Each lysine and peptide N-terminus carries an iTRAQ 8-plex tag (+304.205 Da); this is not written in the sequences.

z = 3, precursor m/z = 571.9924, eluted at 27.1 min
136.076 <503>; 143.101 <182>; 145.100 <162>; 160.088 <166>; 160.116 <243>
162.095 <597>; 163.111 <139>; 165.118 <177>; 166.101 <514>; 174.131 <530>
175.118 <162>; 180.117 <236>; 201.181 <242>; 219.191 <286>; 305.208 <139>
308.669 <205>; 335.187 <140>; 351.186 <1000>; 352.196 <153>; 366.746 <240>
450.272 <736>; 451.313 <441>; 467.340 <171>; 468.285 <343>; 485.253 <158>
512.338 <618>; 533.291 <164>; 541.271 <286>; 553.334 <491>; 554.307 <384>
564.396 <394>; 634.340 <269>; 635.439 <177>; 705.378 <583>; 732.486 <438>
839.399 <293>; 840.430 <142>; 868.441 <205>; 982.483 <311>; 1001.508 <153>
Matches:
1. GGNTAYNPALK | almost certain, 99%
Modifications: only the fixed ones; Molecular formula: C62[13C]14H124N20[15N]2O22; Theoretical neutral mass: 1712.9671 Da; Precursor error: -6.8 ppm; Matched intensity: 30%; Backbone bonds with an ion: 8 of 10; Protein: Ig-like domain-containing protein (A5D7Q2); Protein's organism: Bos taurus; Neutral mass: 1712.955 Da; Specificity: one end was not made by the enzyme; Residues the ladder does not order: G1-N3
Annotated peaks: 705.38 [b5], 136.08 [imm(Y)], 451.31 [y1], 732.49 [y4], 564.40 [y2], 982.48 [b7], 634.34 [b4], 366.75 [y4 2+], 868.44 [b6], 635.44 [y3], 533.29 [b3], 305.21 [whole tag]

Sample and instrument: organism=Bos taurus. Sample conditions: material: serum; extract: abundant protein depletion (ProteoMiner), tryptic peptides. Enzyme: trypsin. Instrument = LTQ Orbitrap; fragmentation = HCD.